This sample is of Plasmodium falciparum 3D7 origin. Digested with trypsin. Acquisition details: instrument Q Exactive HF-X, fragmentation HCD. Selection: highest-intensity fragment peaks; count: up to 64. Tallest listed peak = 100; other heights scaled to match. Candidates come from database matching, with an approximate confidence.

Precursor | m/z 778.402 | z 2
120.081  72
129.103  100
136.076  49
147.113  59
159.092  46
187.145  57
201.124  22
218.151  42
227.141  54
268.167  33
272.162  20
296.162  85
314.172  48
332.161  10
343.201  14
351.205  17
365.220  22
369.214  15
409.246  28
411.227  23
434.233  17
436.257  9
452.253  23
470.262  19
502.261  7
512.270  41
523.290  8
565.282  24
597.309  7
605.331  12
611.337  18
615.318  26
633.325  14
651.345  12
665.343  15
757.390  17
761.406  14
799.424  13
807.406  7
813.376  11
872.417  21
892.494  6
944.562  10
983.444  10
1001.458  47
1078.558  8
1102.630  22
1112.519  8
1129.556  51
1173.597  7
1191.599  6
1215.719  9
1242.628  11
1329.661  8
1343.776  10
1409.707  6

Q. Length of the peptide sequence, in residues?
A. 14 residues long.

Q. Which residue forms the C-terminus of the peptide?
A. Lysine (K)

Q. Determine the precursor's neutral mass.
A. 1554.789 Da, from (m/z − 1.00728) × 2.

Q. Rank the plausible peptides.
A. [+42.0106]-ALSIKEDFSSAFAK (prob. 99%)

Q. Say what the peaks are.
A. 120.081 is F immonium, 129.103 is y1-H2O, 147.113 is y1, 201.124 is y2-NH3, 218.151 is y2, 227.141 is b2, 296.162 is b3-H2O, 314.172 is b3, 365.220 is y3, 409.246 is b4-H2O, 436.257 is y4, 523.290 is y5, 565.282 is y10(2+), 665.343 is y12(2+), 757.390 is y7, 799.424 is b7, 872.417 is y8, 983.444 is y9-H2O, 1001.458 is y9, 1112.519 is y10-NH3, 1129.556 is y10, 1191.599 is b11, 1242.628 is y11, 1329.661 is y12, 1409.707 is b13

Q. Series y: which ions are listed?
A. y1, y2, y3, y4, y5, y7, y8, y9, y10, y11 and y12.